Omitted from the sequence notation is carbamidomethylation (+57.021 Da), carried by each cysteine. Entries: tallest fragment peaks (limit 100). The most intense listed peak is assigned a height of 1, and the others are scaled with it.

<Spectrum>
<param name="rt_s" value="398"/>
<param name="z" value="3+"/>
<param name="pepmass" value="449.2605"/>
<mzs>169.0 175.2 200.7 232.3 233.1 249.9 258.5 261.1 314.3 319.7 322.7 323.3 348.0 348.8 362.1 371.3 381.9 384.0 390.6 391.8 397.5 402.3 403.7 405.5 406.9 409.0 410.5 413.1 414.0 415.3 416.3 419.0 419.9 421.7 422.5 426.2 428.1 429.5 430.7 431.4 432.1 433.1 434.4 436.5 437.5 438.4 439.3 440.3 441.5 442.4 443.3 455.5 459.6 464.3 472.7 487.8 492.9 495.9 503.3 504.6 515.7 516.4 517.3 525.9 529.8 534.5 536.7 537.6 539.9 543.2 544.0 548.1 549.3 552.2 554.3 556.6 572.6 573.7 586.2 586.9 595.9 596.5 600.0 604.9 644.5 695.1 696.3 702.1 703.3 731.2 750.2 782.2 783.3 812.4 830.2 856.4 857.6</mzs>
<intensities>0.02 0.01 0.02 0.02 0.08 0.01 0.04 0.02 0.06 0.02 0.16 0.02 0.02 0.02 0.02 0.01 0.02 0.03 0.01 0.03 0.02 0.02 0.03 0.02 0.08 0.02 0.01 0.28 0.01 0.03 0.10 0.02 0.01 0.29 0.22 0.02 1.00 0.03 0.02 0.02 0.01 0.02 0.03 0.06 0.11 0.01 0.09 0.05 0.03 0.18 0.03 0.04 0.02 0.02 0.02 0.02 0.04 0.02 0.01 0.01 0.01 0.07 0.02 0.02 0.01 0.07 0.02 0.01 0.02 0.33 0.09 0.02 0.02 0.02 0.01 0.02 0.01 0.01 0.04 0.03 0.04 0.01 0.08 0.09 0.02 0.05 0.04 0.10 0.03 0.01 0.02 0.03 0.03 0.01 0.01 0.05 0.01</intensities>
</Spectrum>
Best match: M(ox)ITKPDKNKVR
Match confidence: 0.99
Mods: oxidation on M1
Molecular formula: C57H104N18O17S
Error: +3.6 ppm
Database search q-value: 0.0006
Species: Trichococcus patagoniensis
Neutral mass: 1344.760 Da
Fragment annotation: 543.2: y9 2+ | 322.7: y5 2+ | 702.1: b6 | 233.1: a2 | 600.0: y10 2+ | 516.4: y4 | 856.4: y7 | 492.9: y8 2+ | 703.3: b6 iso1 | 402.3: y3 | 261.1: b2 | 472.7: b8 2+ | 517.3: y4 iso1 | 857.6: y7 iso1

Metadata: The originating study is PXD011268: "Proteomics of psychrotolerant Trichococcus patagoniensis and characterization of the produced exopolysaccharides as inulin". The sample material stems from Trichococcus patagoniensis. Experimental condition: strain: DSM 18806T; material: cells; treatment: growth at 0 °C; extract: French press lysate, in-gel tryptic digest; fraction: gel slice d. Proteolysis: trypsin. MS2 spectra: CID, acquired on LTQ Orbitrap. MS2 resolution: low (0.5 m/z tolerance).